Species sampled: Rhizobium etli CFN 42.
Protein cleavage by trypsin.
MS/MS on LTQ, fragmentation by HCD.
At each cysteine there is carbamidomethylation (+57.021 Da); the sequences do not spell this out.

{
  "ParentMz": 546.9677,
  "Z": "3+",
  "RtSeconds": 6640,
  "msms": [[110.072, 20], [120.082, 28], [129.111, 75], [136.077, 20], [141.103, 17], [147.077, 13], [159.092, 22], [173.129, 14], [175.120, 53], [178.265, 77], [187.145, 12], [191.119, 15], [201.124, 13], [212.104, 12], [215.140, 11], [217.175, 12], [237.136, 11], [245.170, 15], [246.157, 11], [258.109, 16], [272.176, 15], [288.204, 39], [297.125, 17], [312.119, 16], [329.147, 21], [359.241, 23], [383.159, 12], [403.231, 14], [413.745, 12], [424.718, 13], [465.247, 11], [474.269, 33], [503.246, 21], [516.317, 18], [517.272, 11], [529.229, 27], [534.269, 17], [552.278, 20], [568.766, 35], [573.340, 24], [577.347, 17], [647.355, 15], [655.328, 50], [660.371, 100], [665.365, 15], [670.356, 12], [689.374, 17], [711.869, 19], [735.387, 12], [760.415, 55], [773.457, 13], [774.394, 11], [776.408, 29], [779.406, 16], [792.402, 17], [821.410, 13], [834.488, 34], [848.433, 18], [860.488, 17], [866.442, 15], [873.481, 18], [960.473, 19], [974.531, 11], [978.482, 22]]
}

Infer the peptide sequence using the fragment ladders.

The precursor ion at m/z 546.9677 carries charge 3+, so its neutral mass is 1637.881 Da.

y series, reading in from the C-terminus, initial value water plus a proton (19.018):
y1 175.120: +156.102 = R
y2 246.157: +71.037 = A
y3 359.241: +113.084 = L/I
y4 474.269: +115.028 = D
y5 573.340: +99.071 = V
y6 660.371: +87.031 = S
y7 773.457: +113.086 = L/I
y8 860.488: +87.031 = S
y9 974.531: +114.043 = N
Last y ion to MH+: 664.36 = residues left unassigned

b-ion series, N-terminus onward, starting at 1.007 (a proton):
b2 237.136: +236.129 = possibly H + V
b4 465.247: +228.111 = possibly D + L/I, or E + V, or M + P
b5 552.278: +87.031 = S
b6 665.365: +113.087 = L/I
b7 779.406: +114.041 = N
b8 866.442: +87.036 = S

From these steps alone: <gap 236.129><gap 228.111>SLNSLSVDLAR. Each L may be isoleucine.

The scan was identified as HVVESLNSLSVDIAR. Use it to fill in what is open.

236.129: HV, 236.127 by calculation
228.111: VE, 228.111 by calculation
Total: 1637.874 Da calculated, 1637.881 Da from the precursor.

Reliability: secure, 99%
Annotated peaks:
110.072	imm. H
175.120	y1
237.136	b2
246.157	y2
359.241	y3
424.718	b8-18^2
465.247	b4
474.269	y4
534.269	b5-18
552.278	b5
573.340	y5
647.355	b6-18
660.371	y6
665.365	b6
773.457	y7
779.406	b7
848.433	b8-18
860.488	y8
866.442	b8
974.531	y9